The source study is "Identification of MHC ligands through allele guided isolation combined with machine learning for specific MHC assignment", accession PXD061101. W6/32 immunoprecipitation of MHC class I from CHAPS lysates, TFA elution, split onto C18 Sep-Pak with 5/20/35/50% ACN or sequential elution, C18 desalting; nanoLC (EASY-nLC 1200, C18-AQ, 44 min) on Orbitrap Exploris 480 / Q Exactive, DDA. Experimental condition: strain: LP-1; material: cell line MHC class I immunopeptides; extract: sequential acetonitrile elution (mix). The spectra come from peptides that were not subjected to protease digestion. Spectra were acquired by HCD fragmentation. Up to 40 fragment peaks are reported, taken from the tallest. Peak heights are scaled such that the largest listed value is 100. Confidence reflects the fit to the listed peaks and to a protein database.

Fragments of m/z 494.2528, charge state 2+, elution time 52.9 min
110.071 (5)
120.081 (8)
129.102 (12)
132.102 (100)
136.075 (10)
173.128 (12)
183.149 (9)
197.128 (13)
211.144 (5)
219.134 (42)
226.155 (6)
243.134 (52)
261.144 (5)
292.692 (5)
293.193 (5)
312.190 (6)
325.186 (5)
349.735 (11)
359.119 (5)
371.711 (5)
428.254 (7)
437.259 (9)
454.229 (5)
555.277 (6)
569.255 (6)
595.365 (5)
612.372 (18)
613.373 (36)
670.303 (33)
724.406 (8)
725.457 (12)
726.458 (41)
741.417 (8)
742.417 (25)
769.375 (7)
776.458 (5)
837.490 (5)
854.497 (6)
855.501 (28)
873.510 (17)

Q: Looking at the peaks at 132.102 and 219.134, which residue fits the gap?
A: Gap: 87.032 | Match: serine (S) | Residue mass: 87.032

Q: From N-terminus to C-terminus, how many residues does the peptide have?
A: Residue count: 9.

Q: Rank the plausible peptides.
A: {"INPETDVSL": 0.98}

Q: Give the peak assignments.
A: y1 = 132.102; y2 = 219.134; b3 = 325.186; b4 = 454.229; b5 = 555.277; b6 = 670.303; b7 = 769.375

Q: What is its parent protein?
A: Testis-expressed protein 15 (TEX15, Q9BXT5), residues 2496 to 2504.

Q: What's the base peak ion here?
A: The ion y1 gives the peak at m/z 132.102; it corresponds to the last residue (L), charge 1+.